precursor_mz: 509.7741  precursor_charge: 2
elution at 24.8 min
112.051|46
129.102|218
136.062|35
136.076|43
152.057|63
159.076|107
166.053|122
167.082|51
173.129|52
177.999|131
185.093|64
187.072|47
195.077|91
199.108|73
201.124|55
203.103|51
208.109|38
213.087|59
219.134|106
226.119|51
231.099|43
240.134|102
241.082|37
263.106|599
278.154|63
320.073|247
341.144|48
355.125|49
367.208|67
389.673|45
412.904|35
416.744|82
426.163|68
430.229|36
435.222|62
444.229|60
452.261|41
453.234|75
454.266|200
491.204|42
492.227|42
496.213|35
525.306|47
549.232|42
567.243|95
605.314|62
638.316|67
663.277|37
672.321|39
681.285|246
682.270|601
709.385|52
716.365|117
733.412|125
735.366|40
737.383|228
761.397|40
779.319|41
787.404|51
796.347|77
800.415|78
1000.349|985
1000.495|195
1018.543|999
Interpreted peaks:
219.134	y2
605.314	y5
733.412	y6
367.208	y6^2+
416.744	y7^2+
452.261	y8^2+
187.072	b2
672.321	b6
800.415	b7
444.229	b8^2+
201.124	y2-H2O
199.108	b4-NH3^2+
435.222	b8-H2O^2+
159.076	a2
1018.543	prec
Shortlist:
  DAVKEEKSL	very likely
Elemental formula: C43H75N11O17 | Precursor mass error: -0.6 ppm | Intensity explained: 26% | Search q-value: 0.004 | Taxon: Homo sapiens | Precursor neutral mass: 1017.534 Da

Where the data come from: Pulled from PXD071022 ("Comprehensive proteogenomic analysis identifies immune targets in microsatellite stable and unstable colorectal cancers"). Organism of origin: Homo sapiens. The sample: material: primary tumor tissue (rectum); clinical group: rectum adenocarcinoma; extract: HLA class I peptides (W6/32 immunoprecipitation). Protease: none. The mass spectrometer used for acquisition was Orbitrap Ascend.